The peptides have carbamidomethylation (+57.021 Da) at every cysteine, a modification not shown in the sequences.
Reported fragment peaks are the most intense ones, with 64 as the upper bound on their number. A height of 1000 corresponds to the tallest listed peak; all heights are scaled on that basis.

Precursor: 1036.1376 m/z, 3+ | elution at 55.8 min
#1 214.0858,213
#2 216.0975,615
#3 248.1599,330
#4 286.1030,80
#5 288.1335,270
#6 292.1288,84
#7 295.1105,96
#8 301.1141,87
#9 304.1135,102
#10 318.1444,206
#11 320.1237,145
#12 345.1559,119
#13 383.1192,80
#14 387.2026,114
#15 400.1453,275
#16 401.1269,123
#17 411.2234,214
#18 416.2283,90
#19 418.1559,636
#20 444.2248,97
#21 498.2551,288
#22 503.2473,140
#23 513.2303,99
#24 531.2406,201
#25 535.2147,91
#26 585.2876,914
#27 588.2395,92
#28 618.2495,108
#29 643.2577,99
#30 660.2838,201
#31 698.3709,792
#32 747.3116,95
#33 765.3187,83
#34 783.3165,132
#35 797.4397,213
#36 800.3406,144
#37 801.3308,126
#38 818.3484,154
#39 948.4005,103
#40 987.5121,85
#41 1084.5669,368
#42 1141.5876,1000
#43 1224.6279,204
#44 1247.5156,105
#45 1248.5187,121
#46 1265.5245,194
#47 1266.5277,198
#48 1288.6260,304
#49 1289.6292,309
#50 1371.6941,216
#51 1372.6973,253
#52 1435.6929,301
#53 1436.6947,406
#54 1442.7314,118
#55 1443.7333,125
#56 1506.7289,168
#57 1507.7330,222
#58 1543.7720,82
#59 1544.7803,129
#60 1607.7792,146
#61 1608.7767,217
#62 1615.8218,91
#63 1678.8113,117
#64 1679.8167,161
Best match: NTSDIESAFGDGAYATAFM[+15.9949]GPW[+3.9949]VISSYTK (90%)
Elemental formula: C138H200N32O48S; Theoretical neutral mass: 3105.3913 Da; Precursor mass error: -0.1 ppm; Species: Acetivibrio thermocellus; Neutral mass: 3105.391 Da; Residues the ladder does not order: N1-T2, S3-D4, F9-A13, T28-K29
What each peak is: b2 216.0975; y2 248.1599; b3-NH3 286.1030; int(PW[+3.9949]) 288.1335; int(GAY) 292.1288; int(FM[+15.9949]) 295.1105; int(GDGA) 301.1141; int(TSD) 304.1135; int(FGD) 320.1237; int(GPW[+3.9949]) 345.1559; int(PW[+3.9949]V) 387.2026; b4-H2O 400.1453; b4-NH3 401.1269; y3 411.2234; b4 418.1559; int(GPW[+3.9949]V) 444.2248; y4 498.2551; a5 503.2473; b5-H2O 513.2303; b5 531.2406; y5 585.2876; b6-NH3 643.2577; b6 660.2838; y6 698.3709; b7 747.3116; y7 797.4397; b8-H2O 800.3406; b8-NH3 801.3308; b8 818.3484; b9-NH3 948.4005; y8 987.5121; y9 1084.5669; y10 1141.5876; y11-CH4SO 1224.6279; b13-H2O 1247.5156; b13-H2O iso1 1248.5187; b13 1265.5245; b13 iso1 1266.5277; y11 1288.6260; y11 iso1 1289.6292; y12-CH4SO 1371.6941; y12-CH4SO iso1 1372.6973; y12 1435.6929; y12 iso1 1436.6947; y13-CH4SO 1442.7314; y13-CH4SO iso1 1443.7333; y13 1506.7289; y13 iso1 1507.7330; y14-CH4SO 1543.7720; y14-CH4SO iso1 1544.7803; y14 1607.7792; y14 iso1 1608.7767; y15 1678.8113; y15 iso1 1679.8167

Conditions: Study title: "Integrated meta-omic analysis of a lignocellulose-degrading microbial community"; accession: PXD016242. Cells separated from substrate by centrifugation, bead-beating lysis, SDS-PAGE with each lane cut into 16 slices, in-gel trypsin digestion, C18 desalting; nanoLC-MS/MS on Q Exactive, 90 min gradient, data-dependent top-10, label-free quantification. Conditions of this sample: organism: SEM1b microbial consortium (Ruminiclostridium thermocellum, Coprothermobacter proteolyticus, Methanothermobacter thermautotrophicus and others); material: cells from culture; medium: spruce cellulose medium; time: 13 h. The enzyme used for digestion was trypsin. Fragmentation was carried out by HCD, with Q Exactive as the instrument.